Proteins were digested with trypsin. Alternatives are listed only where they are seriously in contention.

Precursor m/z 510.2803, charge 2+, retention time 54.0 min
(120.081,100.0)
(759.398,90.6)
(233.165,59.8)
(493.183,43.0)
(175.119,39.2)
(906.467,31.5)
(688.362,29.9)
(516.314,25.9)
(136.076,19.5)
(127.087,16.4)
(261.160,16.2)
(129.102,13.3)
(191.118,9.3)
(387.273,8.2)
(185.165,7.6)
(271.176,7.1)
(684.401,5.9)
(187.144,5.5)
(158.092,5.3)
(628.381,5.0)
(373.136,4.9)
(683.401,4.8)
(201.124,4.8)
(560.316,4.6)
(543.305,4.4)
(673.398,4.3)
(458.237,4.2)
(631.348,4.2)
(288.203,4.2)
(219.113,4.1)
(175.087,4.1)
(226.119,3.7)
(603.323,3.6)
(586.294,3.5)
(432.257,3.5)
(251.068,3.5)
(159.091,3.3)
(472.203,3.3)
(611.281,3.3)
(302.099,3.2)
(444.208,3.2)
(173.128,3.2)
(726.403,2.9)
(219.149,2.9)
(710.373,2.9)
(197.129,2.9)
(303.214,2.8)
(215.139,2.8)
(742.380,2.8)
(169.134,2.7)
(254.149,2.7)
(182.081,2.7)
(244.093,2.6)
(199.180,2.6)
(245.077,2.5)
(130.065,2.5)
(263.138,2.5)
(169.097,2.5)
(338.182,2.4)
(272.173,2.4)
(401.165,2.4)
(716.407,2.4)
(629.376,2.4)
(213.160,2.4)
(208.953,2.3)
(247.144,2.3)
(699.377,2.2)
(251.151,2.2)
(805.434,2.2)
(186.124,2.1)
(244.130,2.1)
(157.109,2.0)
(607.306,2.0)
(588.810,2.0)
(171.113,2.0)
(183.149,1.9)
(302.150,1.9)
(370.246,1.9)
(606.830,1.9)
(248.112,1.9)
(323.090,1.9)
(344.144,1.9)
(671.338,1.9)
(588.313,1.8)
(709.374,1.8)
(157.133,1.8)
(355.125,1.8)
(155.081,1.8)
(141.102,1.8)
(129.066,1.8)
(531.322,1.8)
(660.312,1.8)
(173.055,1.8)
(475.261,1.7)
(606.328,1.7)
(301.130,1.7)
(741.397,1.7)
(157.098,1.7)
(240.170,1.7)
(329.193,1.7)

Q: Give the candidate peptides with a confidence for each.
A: IFAGDEVLR
Conf.: 99%

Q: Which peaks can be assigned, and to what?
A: immonium F = 120.081; internal AG = 129.066; y1-H2O = 157.109; y1-NH3 = 158.092; internal GD = 173.055; y1 = 175.119; internal VL-CO = 185.165; internal FA-CO = 191.118; internal VL = 213.160; internal FA = 219.113; a2 = 233.165; internal AGD = 244.093; internal DE = 245.077; b2 = 261.160; y2-NH3 = 271.176; y2 = 288.203; internal GDE = 302.099; internal DEV = 344.144; y3-NH3 = 370.246; internal AGDE = 373.136; y3 = 387.273; internal GDEV = 401.165; y4 = 516.314; y6-NH3 = 671.338; y6 = 688.362; y7-NH3 = 742.380; y7 = 759.398; y8 = 906.467

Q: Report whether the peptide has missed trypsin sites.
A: Zero.

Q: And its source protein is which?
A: PDZ domain-containing protein (PTSG_01624, F2TYH2, Salpingoeca rosetta), residues 295 to 303.